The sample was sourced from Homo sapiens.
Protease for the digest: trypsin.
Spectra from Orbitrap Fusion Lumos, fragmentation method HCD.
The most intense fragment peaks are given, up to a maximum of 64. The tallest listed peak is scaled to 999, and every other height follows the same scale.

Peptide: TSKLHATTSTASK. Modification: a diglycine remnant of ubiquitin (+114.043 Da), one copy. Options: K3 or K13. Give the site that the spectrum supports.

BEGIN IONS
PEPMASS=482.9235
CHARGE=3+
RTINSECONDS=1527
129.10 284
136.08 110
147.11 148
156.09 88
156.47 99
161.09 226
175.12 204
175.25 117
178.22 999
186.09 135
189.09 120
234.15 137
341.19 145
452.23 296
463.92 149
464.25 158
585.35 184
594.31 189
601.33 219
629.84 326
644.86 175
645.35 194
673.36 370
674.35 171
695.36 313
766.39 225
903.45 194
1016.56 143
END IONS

K3 accounts for y9 2+ at 452.23, y7 at 695.36 and y8 at 766.39, which K13 cannot do. K3 carries the modification: TSK(+114.04)LHATTSTASK.

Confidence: confident
Assigned peaks:
m/z 129.10: y1-H2O
m/z 147.11: y1
m/z 161.09: a2
m/z 189.09: b2
m/z 234.15: y2
m/z 341.19: b5 2+
m/z 452.23: y9 2+
m/z 594.31: y6
m/z 629.84: y11 2+
m/z 673.36: y12 2+
m/z 695.36: y7
m/z 766.39: y8
m/z 903.45: y9
m/z 1016.56: y10